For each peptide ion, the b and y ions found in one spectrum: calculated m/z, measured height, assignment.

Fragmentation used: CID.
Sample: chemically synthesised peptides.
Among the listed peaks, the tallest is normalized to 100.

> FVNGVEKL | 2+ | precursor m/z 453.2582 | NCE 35
mz[659.372]=100 = y6
mz[247.144]=29 = b2
mz[545.329]=16 = y5
mz[387.711]=12 = b7++
mz[774.414]=10 = b7
mz[330.190]=10 = y6++
mz[361.187]=9 = b3
mz[389.239]=7 = y3
mz[418.208]=7 = b4
mz[646.320]=6 = b6
mz[758.441]=6 = y7
mz[260.197]=5 = y2
mz[517.277]=4 = b5
mz[488.308]=4 = y4
mz[132.102]=2 = y1
mz[273.168]=1 = y5++
mz[244.658]=1 = y4++

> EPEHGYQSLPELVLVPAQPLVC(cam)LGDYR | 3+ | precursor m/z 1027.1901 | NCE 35
mz[1388.699]=100 = y12
mz[846.436]=60 = b15++
mz[796.901]=33 = b14++
mz[1092.551]=31 = y9
mz[994.510]=30 = b18++
mz[694.853]=18 = y12++
mz[1691.864]=18 = b15
mz[740.359]=17 = b13++
mz[995.498]=16 = y8
mz[783.345]=13 = y6
mz[1487.767]=8 = y13
mz[1220.609]=7 = y10
mz[841.348]=7 = b7
mz[744.387]=6 = y13++
mz[971.527]=6 = y17++
mz[1285.670]=6 = b23++
mz[930.481]=5 = b17++
mz[1041.464]=5 = b9
mz[882.414]=4 = y7
mz[690.825]=4 = b12++
mz[1600.852]=4 = y14
mz[1291.646]=4 = y11
mz[928.380]=4 = b8
mz[1099.578]=4 = b20++
mz[1592.796]=4 = b14
mz[338.182]=3 = y2
mz[1479.711]=3 = b13
mz[1380.643]=3 = b12
mz[713.289]=3 = b6
mz[850.464]=3 = y15++
mz[610.808]=3 = y10++
mz[1314.181]=2 = b24++
mz[1371.694]=2 = b25++
mz[623.315]=2 = y5
mz[1138.516]=2 = b10
mz[1267.559]=2 = b11
mz[634.283]=2 = b11++
mz[453.209]=2 = y3
mz[1362.713]=2 = y24++
mz[510.231]=2 = y4
mz[569.762]=2 = b10++
mz[546.779]=2 = y9++
mz[1076.595]=2 = y19++
mz[550.226]=1 = b5
mz[521.235]=1 = b9++
mz[1475.760]=1 = y26++
mz[1988.012]=1 = b18
mz[357.148]=1 = b6++
mz[493.204]=1 = b4
mz[1699.920]=1 = y15
mz[498.253]=1 = y8++
mz[1265.672]=1 = y22++
mz[1813.004]=1 = y16
mz[421.177]=1 = b7++
mz[312.161]=1 = y5++
mz[392.176]=1 = y6++
mz[1788.917]=1 = b16
mz[356.145]=1 = b3

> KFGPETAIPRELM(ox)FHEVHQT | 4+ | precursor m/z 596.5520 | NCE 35
mz[712.695]=100 = b18+++
mz[703.346]=69 = y18+++
mz[752.369]=35 = y19+++
mz[770.372]=23 = y12++
mz[731.372]=19 = b7
mz[579.274]=15 = y9++
mz[1000.009]=14 = b17++
mz[862.433]=13 = y14++
mz[912.957]=12 = y15++
mz[670.372]=11 = b12++
mz[633.986]=10 = b16+++
mz[755.381]=9 = b19+++
mz[667.008]=9 = b17+++
mz[743.890]=7 = b13++
mz[826.914]=6 = y13++
mz[613.294]=6 = y5
mz[613.830]=6 = b11++
mz[551.612]=6 = y13+++
mz[817.424]=6 = b14++
mz[750.353]=5 = y6
mz[513.917]=5 = y12+++
mz[484.251]=4 = y4
mz[950.475]=4 = b16++
mz[545.285]=4 = b14+++
mz[248.124]=4 = y2
mz[496.262]=4 = b13+++
mz[276.171]=4 = b2
mz[844.456]=3 = b8
mz[977.478]=3 = y16++
mz[385.183]=3 = y3
mz[559.287]=3 = b5
mz[575.291]=2 = y14+++
mz[375.680]=2 = y6++
mz[608.974]=2 = y15+++
mz[449.214]=2 = y7++
mz[366.190]=2 = b7++
mz[366.542]=2 = b10+++
mz[1026.004]=2 = y17++
mz[660.335]=2 = b6
mz[549.309]=1 = b10++
mz[1054.515]=1 = y18++
mz[897.421]=1 = y7
mz[471.258]=1 = b9++
mz[386.518]=1 = y9+++
mz[481.566]=1 = y11+++
mz[941.509]=1 = b9
mz[409.556]=1 = b11+++
mz[333.192]=1 = b3
mz[430.245]=1 = b4
mz[422.732]=1 = b8++
mz[348.824]=1 = y8+++
mz[429.533]=1 = y10+++
mz[1068.538]=1 = b18++
mz[1044.457]=1 = y8
mz[447.250]=1 = b12+++
mz[307.151]=1 = y5++
mz[1157.541]=1 = y9
mz[1339.737]=1 = b12
mz[280.147]=1 = b5++
mz[193.095]=1 = y3++
mz[167.100]=1 = b3++
mz[1539.737]=1 = y12
mz[1226.653]=1 = b11
mz[1286.583]=1 = y10
mz[1097.610]=1 = b10

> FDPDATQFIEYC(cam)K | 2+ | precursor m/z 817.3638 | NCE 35
mz[686.316]=100 = y11++
mz[599.249]=10 = y4
mz[1035.478]=7 = b9
mz[1088.508]=6 = y8
mz[859.402]=6 = y6
mz[470.207]=4 = y3
mz[987.460]=4 = y7
mz[1164.521]=4 = b10
mz[712.333]=4 = y5
mz[1371.625]=4 = y11
mz[775.326]=3 = b7
mz[546.219]=3 = b5
mz[647.267]=3 = b6
mz[1159.545]=3 = y9
mz[922.394]=2 = b8
mz[743.830]=2 = y12++
mz[307.143]=1 = y2
mz[1327.584]=1 = b11
mz[1487.615]=1 = b12
mz[1274.572]=1 = y10
mz[263.103]=1 = b2
mz[475.182]=1 = b4
mz[1486.652]=1 = y12
mz[637.790]=1 = y10++
mz[430.205]=1 = y6++
mz[360.155]=1 = b3
mz[494.234]=1 = y7++

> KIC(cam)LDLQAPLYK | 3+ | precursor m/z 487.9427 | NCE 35
mz[591.350]=100 = y5
mz[436.239]=62 = b7++
mz[520.284]=52 = b9++
mz[520.313]=52 = y4
mz[630.328]=48 = b5
mz[471.758]=45 = b8++
mz[719.409]=33 = y6
mz[372.210]=30 = b6++
mz[743.412]=27 = b6
mz[360.208]=20 = y6++
mz[260.660]=18 = y4++
mz[296.179]=12 = y5++
mz[416.750]=12 = y7++
mz[658.358]=9 = b11++
mz[402.217]=9 = b3
mz[242.186]=7 = b2
mz[515.301]=7 = b4
mz[315.668]=7 = b5++
mz[871.471]=7 = b7
mz[942.508]=4 = b8
mz[423.260]=3 = y3
mz[310.176]=3 = y2
mz[474.263]=3 = y8++
mz[530.805]=3 = y9++
mz[576.826]=2 = b10++
mz[610.821]=1 = y10++
mz[147.113]=1 = y1
mz[258.154]=1 = b4++
mz[832.493]=1 = y7
mz[212.134]=1 = y3++
mz[947.520]=1 = y8
mz[667.363]=1 = y11++
mz[155.592]=1 = y2++